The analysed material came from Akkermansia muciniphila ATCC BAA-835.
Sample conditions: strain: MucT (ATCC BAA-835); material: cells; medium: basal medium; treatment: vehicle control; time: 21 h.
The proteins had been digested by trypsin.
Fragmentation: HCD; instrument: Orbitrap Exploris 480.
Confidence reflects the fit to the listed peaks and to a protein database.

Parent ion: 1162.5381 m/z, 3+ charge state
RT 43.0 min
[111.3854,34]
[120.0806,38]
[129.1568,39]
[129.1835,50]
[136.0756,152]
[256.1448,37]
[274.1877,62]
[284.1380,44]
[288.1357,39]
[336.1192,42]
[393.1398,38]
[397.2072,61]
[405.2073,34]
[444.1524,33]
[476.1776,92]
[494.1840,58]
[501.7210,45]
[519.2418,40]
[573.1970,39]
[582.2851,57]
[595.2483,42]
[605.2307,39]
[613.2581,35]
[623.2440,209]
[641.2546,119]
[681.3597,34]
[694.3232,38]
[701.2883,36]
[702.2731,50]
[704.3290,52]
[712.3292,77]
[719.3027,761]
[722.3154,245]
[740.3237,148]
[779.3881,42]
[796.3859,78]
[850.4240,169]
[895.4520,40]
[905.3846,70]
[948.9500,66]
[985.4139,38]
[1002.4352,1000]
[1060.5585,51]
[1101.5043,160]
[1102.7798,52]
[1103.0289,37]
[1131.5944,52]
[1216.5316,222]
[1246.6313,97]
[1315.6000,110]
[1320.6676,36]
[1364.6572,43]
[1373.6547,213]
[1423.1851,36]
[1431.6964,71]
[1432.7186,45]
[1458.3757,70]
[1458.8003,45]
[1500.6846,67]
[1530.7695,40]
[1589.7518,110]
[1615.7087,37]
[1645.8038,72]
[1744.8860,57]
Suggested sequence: DGYGTFVPC(+71.04)LHTVGAPLADGQVDVPWPCNEEK - 0.35
Neutral mass: 3484.592 Da
Fragment ions:
120.08  immonium F
136.08  immonium Y
256.14  int. PW-CO
284.14  int. PW
288.14  int. C(+71.04)L
336.12  b3+
393.14  b4+
397.21  int. PLAD
444.15  int. PCNE
476.18  b5-H2O+
494.18  b5+
501.72  y8++
519.24  y4+
573.20  int. PCNEE
582.29  int. PLADGQ
613.26  a6+
623.24  b6-H2O+
641.25  b6+
701.29  y6-H2O+
702.27  y6-NH3+
712.33  a7+
719.30  y6+
722.32  b7-H2O+
740.32  b7+
905.38  y7+
948.95  y17++
985.41  y8-NH3+
1002.44  y8+
1101.50  y9+
1216.53  y10+
1315.60  y11+
1364.66  y25-H2O++
1373.65  y25++
1423.19  y26++
1500.68  y13+
1589.75  b15+
1615.71  y14+